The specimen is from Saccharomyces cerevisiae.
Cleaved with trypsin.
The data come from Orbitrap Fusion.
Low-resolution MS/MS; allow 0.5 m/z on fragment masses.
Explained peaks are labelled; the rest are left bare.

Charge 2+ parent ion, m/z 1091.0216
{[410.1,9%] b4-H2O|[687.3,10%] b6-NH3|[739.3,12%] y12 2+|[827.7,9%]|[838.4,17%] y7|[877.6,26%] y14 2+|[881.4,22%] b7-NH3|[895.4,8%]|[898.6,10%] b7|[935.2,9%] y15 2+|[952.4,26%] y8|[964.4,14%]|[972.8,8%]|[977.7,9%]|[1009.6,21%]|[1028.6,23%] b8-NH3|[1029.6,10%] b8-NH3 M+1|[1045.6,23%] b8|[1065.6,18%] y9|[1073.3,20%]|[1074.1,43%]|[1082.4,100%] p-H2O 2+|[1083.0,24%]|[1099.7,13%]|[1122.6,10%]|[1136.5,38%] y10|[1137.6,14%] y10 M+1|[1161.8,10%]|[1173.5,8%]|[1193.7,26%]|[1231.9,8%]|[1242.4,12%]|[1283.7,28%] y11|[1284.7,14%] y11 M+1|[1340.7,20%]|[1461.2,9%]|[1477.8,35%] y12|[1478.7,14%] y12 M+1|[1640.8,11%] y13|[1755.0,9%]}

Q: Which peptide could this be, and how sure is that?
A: QALDLYH[Carbamidomethyl]FALNYENEAGR
Chance of being right: 0.90